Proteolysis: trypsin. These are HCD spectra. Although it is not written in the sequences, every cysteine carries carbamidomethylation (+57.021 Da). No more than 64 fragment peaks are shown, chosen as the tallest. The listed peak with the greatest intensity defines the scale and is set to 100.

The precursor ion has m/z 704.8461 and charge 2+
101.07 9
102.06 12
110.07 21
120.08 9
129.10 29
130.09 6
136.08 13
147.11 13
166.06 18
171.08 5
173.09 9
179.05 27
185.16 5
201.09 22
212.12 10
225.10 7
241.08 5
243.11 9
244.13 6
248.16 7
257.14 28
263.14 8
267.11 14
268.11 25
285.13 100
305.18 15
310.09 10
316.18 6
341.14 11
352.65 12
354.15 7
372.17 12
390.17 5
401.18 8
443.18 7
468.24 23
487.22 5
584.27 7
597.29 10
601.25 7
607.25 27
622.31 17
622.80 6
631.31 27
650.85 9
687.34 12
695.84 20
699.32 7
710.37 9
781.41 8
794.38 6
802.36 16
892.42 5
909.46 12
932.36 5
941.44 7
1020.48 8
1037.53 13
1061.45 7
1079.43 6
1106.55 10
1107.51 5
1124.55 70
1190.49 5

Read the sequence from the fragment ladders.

Converting the precursor at m/z 704.8461 (2+) to neutral mass gives 1407.678 Da.

y ladder as read from the C-terminus, with water plus a proton (19.018) as the base:
y1 147.11: +128.09 = K
y2 248.16: +101.05 = T
y3 305.18: +57.02 = G
y4 468.24: +163.06 = Y
y5 597.29: +129.05 = E
y6 710.37: +113.08 = L/I
y7 781.41: +71.04 = A
y8 909.46: +128.05 = Q
y9 1037.53: +128.07 = Q
y10 1124.55: +87.02 = S
Last y ion to MH+: 284.13 = a gap that could be F + H

Beginning at a proton (1.007), read the b ions from the N-terminus:
b2 285.13: +284.12 = a gap that could be F + H
b3 372.17: +87.04 = S
b(n) 699.32: +327.15 = a gap of unknown composition
b(n) 941.44: +242.12 = a gap that could be E + L/I, or K + N, or N + Q

Result: [gap 284.12]SQQALEYGTK, incomplete where a mass is shown. Read L as L or I.

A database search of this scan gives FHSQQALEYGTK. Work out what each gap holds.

284.12 Da is FH, whose residues add up to 284.127.
Peptide mass: 1407.678 Da (calculated).

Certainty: 0.99
Annotation: 101.07 -> imm(Q); 102.06 -> imm(E); 110.07 -> imm(H); 120.08 -> imm(F); 129.10 -> y1-H2O; 130.09 -> y1-NH3; 136.08 -> imm(Y); 147.11 -> y1; 225.10 -> internal HS; 248.16 -> y2; 257.14 -> a2; 285.13 -> b2; 305.18 -> y3; 354.15 -> b3-H2O; 372.17 -> b3; 468.24 -> y4; 597.29 -> y5; 622.31 -> y11-H2O²⁺; 631.31 -> y11²⁺; 695.84 -> precursor-H2O²⁺; 699.32 -> b6; 710.37 -> y6; 781.41 -> y7; 909.46 -> y8; 941.44 -> b8; 1037.53 -> y9; 1106.55 -> y10-H2O; 1124.55 -> y10